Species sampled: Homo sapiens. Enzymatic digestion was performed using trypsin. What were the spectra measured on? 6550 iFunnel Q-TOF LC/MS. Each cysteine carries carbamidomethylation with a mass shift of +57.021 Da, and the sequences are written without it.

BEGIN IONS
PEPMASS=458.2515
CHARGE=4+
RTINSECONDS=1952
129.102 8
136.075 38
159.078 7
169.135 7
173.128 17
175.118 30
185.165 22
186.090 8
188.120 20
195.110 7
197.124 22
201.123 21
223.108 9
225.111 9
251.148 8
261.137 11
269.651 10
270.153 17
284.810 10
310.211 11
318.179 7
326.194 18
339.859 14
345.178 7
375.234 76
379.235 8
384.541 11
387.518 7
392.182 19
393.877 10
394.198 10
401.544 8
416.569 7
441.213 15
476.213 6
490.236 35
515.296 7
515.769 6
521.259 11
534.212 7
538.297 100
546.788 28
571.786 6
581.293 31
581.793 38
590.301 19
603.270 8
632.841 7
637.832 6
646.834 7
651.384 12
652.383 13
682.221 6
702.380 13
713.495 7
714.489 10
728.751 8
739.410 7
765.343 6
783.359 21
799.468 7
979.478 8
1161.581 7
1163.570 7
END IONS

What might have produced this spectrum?
MYHHTIPVISLYSLR (confidence 90%)

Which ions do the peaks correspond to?
538.297: y4; 375.234: y3; 581.793: b10-H2O²⁺+i; 136.075: immonium Y; 490.236: b8²⁺; 581.293: b10-H2O²⁺; 175.118: y1; 546.788: b9²⁺; 201.123: IS internal; 783.359: b6; 188.120: y3²⁺; 590.301: b10²⁺; 392.182: b6²⁺; 326.194: y5²⁺; 173.128: IS-CO internal; 651.384: y5; 261.137: y4-NH3²⁺; 310.211: IPV internal; 269.651: y4²⁺; 979.478: b8; 1161.581: b10-H2O; 646.834: b11²⁺; 765.343: b6-H2O; 637.832: b11-H2O²⁺